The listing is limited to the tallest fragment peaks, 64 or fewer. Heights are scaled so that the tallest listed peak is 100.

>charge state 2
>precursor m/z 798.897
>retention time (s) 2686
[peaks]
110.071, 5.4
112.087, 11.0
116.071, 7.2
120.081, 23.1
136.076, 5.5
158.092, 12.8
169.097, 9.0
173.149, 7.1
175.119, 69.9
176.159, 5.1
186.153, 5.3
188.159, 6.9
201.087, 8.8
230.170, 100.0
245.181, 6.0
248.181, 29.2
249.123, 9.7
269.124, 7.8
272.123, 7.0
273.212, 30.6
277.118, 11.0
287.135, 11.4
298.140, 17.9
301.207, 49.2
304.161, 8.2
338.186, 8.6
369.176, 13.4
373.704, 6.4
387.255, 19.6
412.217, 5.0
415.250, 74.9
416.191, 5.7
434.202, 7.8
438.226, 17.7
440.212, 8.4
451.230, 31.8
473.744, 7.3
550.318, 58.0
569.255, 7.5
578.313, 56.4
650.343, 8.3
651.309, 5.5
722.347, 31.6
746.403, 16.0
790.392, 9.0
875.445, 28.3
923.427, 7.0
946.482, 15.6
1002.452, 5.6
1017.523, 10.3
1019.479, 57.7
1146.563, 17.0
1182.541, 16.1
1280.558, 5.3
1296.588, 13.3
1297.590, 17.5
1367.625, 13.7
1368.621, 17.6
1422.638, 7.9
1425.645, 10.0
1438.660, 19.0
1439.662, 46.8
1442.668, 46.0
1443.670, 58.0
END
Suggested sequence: (+229.16)-ANYPAEAAEFER (confidence 99%)
Elemental formula: C68[13C]4H106N17[15N]O23
Calculated mass: 1595.7783 Da
Share of listed intensity explained: 70%
Bond coverage: 10 of 11
Protein's organism: Synechococcus elongatus
Fragment ions: tag ion at 230.17 | b2 at 415.25 | y1 at 175.12 | a3 at 550.32 | y9 at 1019.48 | b3 at 578.31 | b1 at 301.21 | y3 at 451.23 | y6 at 722.35 | a1 at 273.21 | b6 at 875.45 | imm(F) at 120.08 | a2 at 387.26 | PAE internal at 298.14 | y11 13C at 1297.59 | b9 at 1146.56 | y10 at 1182.54 | b5 at 746.40 | b7 at 946.48 | PAEA internal at 369.18 | y11 at 1296.59 | y1-NH3 at 158.09 | y2-NH3 at 287.14 | imm(R-NH3) at 112.09 | EF internal at 277.12 | b8 at 1017.52 | EF-CO internal at 249.12 | PA internal at 169.10 | AE internal at 201.09 | PAEAA internal at 440.21 | y2 at 304.16 | y3-NH3 at 434.20 | PAEAAE internal at 569.26 | AEA internal at 272.12 | y9-NH3 at 1002.45 | y5 at 651.31 | imm(Y) at 136.08

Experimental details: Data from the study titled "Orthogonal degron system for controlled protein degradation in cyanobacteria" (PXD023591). The origin of the sample is Synechococcus elongatus PCC 7942 = FACHB-805. Experimental condition: strain: PCC 7942; method: TMT labelling, nanoLC-MS/MS Q Exactive HF-X, HCD DDA; mixed conditions: uninduced, 2 h induced, 4 h induced degron system (3 replicates each). The peptides result from digestion with trypsin.